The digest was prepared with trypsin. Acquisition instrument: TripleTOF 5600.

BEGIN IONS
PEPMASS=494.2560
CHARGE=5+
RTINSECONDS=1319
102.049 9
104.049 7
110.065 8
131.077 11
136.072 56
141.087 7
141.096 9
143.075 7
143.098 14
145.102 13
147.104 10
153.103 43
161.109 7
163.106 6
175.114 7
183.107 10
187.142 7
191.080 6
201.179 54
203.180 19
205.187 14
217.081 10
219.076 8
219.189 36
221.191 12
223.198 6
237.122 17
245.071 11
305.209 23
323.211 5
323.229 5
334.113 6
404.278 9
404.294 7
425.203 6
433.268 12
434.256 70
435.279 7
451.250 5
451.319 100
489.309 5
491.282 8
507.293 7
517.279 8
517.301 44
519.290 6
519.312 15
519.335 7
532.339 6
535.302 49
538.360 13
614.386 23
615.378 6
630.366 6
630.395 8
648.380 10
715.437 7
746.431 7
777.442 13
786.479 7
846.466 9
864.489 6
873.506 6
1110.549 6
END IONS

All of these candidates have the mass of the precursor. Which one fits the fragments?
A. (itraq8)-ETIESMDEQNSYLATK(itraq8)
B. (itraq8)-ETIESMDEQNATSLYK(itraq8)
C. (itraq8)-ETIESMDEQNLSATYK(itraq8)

C
Matched b and y ions per candidate: 6 for A, 7 for B and 10 for C.

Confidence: 99%
Fragment annotation:
434.256	b1
451.319	y1
517.301	b2-H2O
535.302	b2
614.386	y2
630.366	b3-H2O
648.380	b3
715.437	y3
777.442	b4
786.479	y4
846.466	b5-H2O
873.506	y5
1110.549	b7